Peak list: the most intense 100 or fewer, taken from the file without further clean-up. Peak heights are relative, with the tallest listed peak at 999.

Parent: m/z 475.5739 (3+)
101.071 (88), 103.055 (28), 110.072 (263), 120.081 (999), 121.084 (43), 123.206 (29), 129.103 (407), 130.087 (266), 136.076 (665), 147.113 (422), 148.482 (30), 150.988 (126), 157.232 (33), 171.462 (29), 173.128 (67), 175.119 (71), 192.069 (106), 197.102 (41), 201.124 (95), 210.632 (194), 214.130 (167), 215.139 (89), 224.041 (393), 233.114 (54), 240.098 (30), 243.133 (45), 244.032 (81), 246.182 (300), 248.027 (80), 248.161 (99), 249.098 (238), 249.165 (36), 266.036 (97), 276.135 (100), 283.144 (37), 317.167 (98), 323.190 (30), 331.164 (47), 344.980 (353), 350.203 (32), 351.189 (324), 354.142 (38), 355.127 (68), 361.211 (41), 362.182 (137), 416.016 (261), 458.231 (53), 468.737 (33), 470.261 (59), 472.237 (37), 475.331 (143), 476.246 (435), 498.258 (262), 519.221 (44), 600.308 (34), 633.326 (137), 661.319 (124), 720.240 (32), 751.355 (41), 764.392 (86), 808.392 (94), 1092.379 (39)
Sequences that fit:
- GRHFYFQQDVK | 0.99
Calculated mass: 1423.6997 Da | Intensity explained: 57% | Bonds covered: 8 of 10 | Species: Bacillus subtilis | Measured neutral mass: 1423.700 Da
What each peak is:
  120.081 F immonium
  136.076 Y immonium
  147.113 y1
  129.103 y1-H2O
  351.189 b3
  246.182 y2
  130.087 y1-NH3
  110.072 H immonium
  498.258 b4
  214.130 b2
  633.326 a5
  661.319 b5
  276.135 internal FQ
  808.392 b6
  101.071 Q immonium
  764.392 y6
  470.261 a4
  331.164 b5^2
  519.221 internal FQQD
  121.084 F immonium iso1
  197.102 b2-NH3
  361.211 y3
  472.237 y4-NH3
  323.190 a3

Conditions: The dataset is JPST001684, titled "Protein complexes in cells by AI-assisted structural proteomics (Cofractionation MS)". The biological source of the sample is Bacillus subtilis subsp. subtilis str. 168. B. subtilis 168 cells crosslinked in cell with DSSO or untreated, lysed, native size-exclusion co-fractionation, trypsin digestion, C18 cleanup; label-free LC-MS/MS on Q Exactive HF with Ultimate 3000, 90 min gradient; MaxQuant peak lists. The sample: strain: 168. Proteins were digested with trypsin.